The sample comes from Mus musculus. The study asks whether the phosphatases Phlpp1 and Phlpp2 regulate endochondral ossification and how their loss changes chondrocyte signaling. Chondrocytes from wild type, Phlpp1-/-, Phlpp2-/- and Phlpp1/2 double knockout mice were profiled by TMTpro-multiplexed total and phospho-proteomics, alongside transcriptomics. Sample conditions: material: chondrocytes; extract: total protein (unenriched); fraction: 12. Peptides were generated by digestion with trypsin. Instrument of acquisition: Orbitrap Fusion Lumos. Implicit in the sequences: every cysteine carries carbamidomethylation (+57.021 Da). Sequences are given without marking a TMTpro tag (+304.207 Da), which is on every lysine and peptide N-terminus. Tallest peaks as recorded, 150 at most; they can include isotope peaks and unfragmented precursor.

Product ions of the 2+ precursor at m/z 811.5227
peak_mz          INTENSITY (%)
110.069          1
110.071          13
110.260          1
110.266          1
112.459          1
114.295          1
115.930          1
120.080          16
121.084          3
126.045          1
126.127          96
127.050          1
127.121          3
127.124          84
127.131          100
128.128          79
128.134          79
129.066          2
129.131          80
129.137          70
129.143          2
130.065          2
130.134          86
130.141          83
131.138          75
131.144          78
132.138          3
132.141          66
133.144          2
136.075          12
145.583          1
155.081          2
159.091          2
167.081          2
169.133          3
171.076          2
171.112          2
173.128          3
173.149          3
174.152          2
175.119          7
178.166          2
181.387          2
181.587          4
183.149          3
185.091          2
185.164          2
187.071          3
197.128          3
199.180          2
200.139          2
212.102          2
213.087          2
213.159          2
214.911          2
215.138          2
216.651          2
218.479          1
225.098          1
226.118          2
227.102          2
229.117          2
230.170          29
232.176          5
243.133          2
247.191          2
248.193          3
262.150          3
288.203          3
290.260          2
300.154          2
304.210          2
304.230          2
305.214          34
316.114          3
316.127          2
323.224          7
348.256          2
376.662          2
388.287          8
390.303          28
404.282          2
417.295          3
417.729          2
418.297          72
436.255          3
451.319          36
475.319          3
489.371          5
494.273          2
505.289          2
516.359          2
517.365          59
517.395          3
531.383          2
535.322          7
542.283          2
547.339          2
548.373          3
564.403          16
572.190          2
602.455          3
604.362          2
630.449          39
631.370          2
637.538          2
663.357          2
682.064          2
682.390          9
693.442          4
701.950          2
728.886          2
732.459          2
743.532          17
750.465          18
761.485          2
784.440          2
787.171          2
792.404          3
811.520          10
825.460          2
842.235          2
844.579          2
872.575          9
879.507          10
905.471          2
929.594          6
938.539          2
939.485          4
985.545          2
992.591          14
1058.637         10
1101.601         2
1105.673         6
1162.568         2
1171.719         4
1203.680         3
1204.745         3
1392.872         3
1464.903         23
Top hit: LVILEGELK
Confidence: firm, 99%
Not ruled out: none
Mods: only the fixed ones
Chemical formula: C63[13C]14H134N12[15N]4O20
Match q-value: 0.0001
From protein: Tropomyosin alpha-4 chain (Tpm4, Q6IRU2)
Protein's organism: Mus musculus
Neutral mass: 1621.031 Da
Stretches of unproven order: none
Identified fragments: reporter ion at 127.131, reporter ion at 126.127, reporter ion at 130.134, reporter ion at 127.124, reporter ion at 130.141, reporter ion at 129.131, reporter ion at 128.128, reporter ion at 128.134, reporter ion at 131.144, reporter ion at 131.138, b1 at 418.297, reporter ion at 129.137, reporter ion at 132.141, b2 at 517.365, b3 at 630.449, y1 at 451.319, tag ion at 305.214, a1 at 390.303, y4 at 750.465, b4 at 743.532, y2 at 564.403, y6 at 992.591, b7 at 1058.637, y5 at 879.507, p^2+ at 811.520, b5 at 872.575, b6 at 929.594, y7 at 1105.673, a2 at 489.371, y3 at 693.442, b8 at 1171.719, a3 at 602.455, y8 at 1204.745, reporter ion at 132.138, internal EGE at 316.114, internal EG at 187.071, reporter ion at 127.121, internal LE at 243.133, internal LE-CO at 215.138, y4-H2O at 732.459, a5 at 844.579, internal LEG at 300.154, internal VI at 213.159, internal VI-CO at 185.164, reporter ion at 133.144, reporter ion at 129.143